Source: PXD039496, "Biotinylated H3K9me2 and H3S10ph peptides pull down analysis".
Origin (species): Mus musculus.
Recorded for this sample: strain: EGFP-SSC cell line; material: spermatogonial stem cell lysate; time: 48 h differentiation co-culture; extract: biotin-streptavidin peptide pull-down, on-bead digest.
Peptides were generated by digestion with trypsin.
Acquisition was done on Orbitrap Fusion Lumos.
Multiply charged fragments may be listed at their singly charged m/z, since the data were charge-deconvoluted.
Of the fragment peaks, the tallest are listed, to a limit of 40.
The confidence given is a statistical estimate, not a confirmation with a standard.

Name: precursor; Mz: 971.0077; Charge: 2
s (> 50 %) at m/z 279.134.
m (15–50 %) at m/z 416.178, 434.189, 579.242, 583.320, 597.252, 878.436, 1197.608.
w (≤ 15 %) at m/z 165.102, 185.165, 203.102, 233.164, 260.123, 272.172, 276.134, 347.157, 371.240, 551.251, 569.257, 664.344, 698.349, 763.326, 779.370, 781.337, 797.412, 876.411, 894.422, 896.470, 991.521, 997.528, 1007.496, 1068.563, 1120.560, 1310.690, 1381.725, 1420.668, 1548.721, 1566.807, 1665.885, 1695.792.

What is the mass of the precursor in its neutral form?
1940.001 Da, which is the difference m/z − 1.00728 multiplied by 2.

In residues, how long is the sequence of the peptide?
18 residues.

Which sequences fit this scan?
FQVGQAIEATVVDPDVPR (very high)

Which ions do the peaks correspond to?
272.172 is y2, 276.134 is b2, 371.240 is y3, 583.320 is y5, 698.349 is y6, 797.412 is y7, 896.470 is y8, 997.528 is y9, 1068.563 is y10, 1197.608 is y11, 1310.690 is y12, 1381.725 is y13, 1566.807 is y15, 1665.885 is y16

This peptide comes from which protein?
Protein RRP5 homolog (Pdcd11, Q6NS46), residues 1208 to 1225.